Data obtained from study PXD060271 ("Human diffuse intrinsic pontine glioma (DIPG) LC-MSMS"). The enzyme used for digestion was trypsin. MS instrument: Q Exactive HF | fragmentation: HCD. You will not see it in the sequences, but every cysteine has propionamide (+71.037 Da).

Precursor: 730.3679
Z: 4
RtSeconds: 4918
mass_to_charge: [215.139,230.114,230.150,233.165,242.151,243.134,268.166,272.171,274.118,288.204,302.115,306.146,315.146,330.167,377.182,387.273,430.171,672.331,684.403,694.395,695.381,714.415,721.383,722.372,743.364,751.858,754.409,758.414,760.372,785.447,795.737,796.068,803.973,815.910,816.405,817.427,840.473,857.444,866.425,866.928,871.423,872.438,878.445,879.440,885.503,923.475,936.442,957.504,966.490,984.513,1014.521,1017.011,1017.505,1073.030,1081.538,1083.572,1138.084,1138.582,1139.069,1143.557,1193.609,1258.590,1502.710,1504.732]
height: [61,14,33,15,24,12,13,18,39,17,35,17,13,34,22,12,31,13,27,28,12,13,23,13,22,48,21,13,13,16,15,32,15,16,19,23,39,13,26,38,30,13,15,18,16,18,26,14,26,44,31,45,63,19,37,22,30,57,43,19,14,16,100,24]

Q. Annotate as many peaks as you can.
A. 215.139 is b2, 288.204 is y2, 330.167 is b3, 387.273 is y3, 430.171 is int(DWQ), 751.858 is y13++, 815.910 is y14++, 816.405 is y14++ isotope, 840.473 is y8, 866.425 is y15++, 866.928 is y15++ isotope, 879.440 is b15-H2O++, 966.490 is y17++, 1014.521 is y9, 1017.011 is y18++, 1017.505 is y18++ isotope, 1073.030 is y19-NH3++, 1081.538 is y19++, 1138.084 is y20++, 1138.582 is y20++ isotope, 1143.557 is y10, 1193.609 is y21-NH3++, 1258.590 is y11, 1502.710 is y13

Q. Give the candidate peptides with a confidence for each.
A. TLDWQLETSITKPFDECGGTTHVLR (almost certain)

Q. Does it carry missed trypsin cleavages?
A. Zero.

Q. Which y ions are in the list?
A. y2, y3, y8, y9, y10, y11, y13, y14, y15, y17, y18, y19 and y20.